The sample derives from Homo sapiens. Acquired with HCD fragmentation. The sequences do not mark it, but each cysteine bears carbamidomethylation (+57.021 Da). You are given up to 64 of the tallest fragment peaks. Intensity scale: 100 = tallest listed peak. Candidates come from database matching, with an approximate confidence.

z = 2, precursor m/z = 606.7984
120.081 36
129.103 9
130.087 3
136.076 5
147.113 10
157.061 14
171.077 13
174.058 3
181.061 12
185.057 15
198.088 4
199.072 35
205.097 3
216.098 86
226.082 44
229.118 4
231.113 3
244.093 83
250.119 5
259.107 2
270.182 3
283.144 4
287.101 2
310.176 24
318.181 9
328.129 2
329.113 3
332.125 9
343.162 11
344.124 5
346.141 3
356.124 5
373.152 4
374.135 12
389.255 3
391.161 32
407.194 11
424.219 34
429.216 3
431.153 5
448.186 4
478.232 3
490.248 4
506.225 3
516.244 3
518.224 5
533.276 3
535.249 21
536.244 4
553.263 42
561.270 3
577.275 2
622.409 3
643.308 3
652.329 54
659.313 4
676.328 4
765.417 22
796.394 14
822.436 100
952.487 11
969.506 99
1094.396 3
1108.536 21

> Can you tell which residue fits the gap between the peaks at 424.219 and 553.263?
Difference 129.044, in line with glutamate (E) (residue mass 129.043).

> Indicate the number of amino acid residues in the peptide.
10 residues.

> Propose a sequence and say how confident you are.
{"NEFGLVENYK": "99%"}

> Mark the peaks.
120.081 → imm. F
129.103 → y1-H2O
130.087 → y1-NH3
136.076 → imm. Y
147.113 → y1
205.097 → FG internal
216.098 → a2
226.082 → b2-H2O
229.118 → VE internal
244.093 → b2
270.182 → GLV internal
310.176 → y2
318.181 → FGL internal
343.162 → VEN internal
373.152 → b3-H2O
374.135 → b3-NH3
391.161 → b3
407.194 → y3-NH3
424.219 → y3
431.153 → b4-NH3
448.186 → b4
506.225 → VENY internal
533.276 → a5
535.249 → y4-H2O
553.263 → y4
561.270 → b5
643.308 → b6-NH3
652.329 → y5
765.417 → y6
822.436 → y7
952.487 → y8-NH3
969.506 → y8